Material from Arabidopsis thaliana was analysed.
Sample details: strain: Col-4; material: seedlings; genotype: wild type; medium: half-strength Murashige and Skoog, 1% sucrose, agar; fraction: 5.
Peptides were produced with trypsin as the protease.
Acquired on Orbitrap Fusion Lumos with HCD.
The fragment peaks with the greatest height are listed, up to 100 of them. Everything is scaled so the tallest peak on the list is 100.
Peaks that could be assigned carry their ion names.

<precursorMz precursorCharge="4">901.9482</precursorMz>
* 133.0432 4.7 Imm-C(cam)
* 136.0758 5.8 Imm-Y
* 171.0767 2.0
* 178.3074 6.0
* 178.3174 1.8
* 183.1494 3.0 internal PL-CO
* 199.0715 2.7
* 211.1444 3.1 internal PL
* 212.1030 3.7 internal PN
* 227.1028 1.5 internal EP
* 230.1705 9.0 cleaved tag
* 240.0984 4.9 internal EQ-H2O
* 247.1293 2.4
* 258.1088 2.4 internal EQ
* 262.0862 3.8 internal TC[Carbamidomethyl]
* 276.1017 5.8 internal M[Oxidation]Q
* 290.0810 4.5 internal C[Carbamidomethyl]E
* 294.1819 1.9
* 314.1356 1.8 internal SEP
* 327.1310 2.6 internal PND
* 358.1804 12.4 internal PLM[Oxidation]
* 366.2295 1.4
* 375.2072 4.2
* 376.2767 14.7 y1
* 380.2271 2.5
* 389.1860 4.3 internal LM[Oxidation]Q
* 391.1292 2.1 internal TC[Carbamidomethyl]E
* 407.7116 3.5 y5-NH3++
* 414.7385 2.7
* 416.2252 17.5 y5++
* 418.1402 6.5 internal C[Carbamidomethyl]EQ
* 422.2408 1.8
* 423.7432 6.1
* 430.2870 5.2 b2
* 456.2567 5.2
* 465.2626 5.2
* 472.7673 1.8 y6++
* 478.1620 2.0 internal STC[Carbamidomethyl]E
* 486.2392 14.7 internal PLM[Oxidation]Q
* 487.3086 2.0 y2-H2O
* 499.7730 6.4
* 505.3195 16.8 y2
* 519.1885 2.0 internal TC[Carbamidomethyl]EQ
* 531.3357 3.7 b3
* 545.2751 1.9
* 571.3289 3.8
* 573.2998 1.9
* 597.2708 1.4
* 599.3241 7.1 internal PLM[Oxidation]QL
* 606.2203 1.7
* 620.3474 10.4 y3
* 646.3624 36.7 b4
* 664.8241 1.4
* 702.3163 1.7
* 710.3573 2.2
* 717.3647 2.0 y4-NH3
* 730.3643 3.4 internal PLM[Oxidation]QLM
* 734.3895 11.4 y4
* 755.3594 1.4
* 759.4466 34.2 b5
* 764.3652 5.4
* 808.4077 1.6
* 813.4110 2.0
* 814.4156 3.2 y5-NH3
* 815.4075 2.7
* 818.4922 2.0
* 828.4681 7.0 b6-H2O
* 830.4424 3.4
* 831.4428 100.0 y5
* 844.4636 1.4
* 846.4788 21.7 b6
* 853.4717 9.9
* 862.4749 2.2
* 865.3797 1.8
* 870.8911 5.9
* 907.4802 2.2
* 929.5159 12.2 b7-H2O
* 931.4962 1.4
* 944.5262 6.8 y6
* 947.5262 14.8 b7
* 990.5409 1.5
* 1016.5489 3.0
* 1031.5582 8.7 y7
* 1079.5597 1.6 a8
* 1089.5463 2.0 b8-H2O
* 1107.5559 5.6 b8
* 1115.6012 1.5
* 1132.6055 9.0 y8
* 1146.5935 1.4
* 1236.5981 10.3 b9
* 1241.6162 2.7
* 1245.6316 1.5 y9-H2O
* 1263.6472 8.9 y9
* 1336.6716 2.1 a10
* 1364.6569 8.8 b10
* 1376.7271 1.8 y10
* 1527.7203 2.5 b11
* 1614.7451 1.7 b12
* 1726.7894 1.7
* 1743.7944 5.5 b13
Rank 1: [TMT6plex]-SITDISTC[Carbamidomethyl]EQYSEPLM[Oxidation]QLMTSLPNDEK[TMT6plex]
Conf.: 98%
Theoretical neutral mass: 3603.7400 Da | Error: +6.6 ppm | Intensity explained: 80% | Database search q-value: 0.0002